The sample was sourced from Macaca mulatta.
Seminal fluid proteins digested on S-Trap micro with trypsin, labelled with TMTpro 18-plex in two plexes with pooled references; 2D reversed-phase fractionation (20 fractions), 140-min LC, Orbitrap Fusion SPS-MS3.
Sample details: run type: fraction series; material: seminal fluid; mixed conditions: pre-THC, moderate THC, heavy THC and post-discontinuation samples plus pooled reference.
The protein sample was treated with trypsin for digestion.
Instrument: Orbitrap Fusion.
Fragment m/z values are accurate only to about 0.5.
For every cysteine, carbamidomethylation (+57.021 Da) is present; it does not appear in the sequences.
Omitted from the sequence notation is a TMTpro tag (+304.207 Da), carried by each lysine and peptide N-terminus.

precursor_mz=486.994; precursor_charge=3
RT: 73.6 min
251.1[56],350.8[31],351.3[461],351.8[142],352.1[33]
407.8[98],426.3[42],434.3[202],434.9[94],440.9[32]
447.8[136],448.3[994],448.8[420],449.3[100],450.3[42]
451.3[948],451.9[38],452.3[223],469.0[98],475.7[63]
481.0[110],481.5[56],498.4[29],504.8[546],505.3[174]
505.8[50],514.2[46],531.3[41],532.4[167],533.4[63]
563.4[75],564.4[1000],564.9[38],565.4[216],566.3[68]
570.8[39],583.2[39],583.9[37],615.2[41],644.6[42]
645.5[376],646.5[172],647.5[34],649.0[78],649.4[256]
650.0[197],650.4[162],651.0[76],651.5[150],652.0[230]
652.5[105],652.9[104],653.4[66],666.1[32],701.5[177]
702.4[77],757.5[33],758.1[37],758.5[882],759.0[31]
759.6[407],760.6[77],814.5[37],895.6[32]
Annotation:
451.3: y1 +K
564.4: y2 +L
701.5: y3 +H
351.3: y3(2+)
814.5: y4 +L
407.8: y4(2+)
532.4: b2 +NL
645.5: b3 +L
758.5: b4 +L
895.6: b5 +H
448.3: b5(2+)
504.8: b6(2+) +L
434.3: y1-NH3
481.0: p-H2O(3+)
533.4: b2 13C
646.5: b3 13C
702.4: y3 13C
Suggested sequence: NLLLHLK
Confidence: firm
Modifications: only the fixed ones | Formula: C56[13C]14H121N13[15N]4O15 | Theoretical neutral mass: 1457.9579 Da | Backbone bonds with an ion: 5 of 6 | Observed mass: 1457.960 Da | Order not shown by the fragments: N1-L2